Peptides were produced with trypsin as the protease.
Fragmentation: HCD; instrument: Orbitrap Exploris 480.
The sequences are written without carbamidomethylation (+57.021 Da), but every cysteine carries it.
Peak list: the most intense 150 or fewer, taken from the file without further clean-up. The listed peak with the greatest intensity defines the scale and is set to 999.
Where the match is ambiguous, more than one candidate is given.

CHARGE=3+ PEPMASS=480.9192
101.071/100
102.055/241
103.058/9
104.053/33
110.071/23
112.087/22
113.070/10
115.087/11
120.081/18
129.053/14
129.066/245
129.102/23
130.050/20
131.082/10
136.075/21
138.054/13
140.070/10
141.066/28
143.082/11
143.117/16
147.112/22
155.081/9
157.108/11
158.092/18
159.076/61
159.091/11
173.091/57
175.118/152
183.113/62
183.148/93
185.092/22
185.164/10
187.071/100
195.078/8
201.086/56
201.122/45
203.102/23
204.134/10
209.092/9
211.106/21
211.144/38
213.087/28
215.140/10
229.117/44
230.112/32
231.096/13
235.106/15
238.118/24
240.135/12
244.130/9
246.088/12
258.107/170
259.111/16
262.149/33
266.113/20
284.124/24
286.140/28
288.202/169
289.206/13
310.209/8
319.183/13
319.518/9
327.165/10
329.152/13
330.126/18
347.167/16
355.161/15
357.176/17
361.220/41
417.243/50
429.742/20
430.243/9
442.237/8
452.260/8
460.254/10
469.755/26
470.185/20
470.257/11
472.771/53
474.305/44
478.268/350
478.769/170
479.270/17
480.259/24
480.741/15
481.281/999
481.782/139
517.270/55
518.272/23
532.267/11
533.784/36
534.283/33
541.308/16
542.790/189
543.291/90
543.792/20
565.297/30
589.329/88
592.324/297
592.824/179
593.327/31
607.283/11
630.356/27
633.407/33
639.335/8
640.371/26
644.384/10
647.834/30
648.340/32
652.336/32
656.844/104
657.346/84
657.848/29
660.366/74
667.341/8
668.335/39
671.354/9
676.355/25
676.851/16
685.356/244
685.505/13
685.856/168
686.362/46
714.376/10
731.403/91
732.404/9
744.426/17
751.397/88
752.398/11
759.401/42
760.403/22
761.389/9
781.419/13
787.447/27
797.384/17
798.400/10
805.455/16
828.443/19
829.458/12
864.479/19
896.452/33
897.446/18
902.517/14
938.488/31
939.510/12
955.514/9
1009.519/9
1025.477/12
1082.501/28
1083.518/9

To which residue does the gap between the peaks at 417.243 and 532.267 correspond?
Observed difference: 115.024. Matching residue: aspartate (D). Residue mass: 115.027.

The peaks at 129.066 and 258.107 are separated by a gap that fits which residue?
A difference of 129.041 is observed; it matches glutamate (E), residue mass 129.043.

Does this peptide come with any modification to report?
No, there is none to report.

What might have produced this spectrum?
{"AGEVEPGLRDEIR": "99%"}

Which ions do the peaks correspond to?
a2	101.07
immonium E	102.06
immonium E 13C	103.06
immonium R-17	112.09
b2	129.07
int PG	155.08
y1-18	157.11
y1-17	158.09
int GE-28	159.08
y1	175.12
int GE	187.07
int EV-28	201.12
int EV-18	211.11
int EV	229.12
a3	230.11
b3	258.11
b3 13C	259.11
int EPG-18	266.11
int EPG	284.12
int GEV	286.14
y2	288.20
y2 13C	289.21
b4	357.18
y3	417.24
y7^2	429.74
y7^2 13C	430.24
y8-17^2	469.76
y8-17^2 13C	470.26
y8^2	478.27
y8^2 13C	478.77
y8^2 13C2	479.27
y4	532.27
y9-18^2	533.78
y9-18^2 13C	534.28
y9^2	542.79
y9^2 13C	543.29
y9^2 13C2	543.79
y10^2	592.32
y10^2 13C	592.82
y10^2 13C2	593.33
y11-18^2	647.83
y11-18^2 13C	648.34
y11^2	656.84
y11^2 13C	657.35
y11^2 13C2	657.85
int PGLRDE	668.34
y12-18^2	676.36
y12-18^2 13C	676.85
y12^2	685.36
y12^2 13C	685.86
y12^2 13C2	686.36
Probable co-eluting peptide: RGDIVVFR, 2+, precursor 481.28. Ions: b4 442.24, b5 541.31, y5 633.41, b6 640.37, b7 787.45, y7 805.46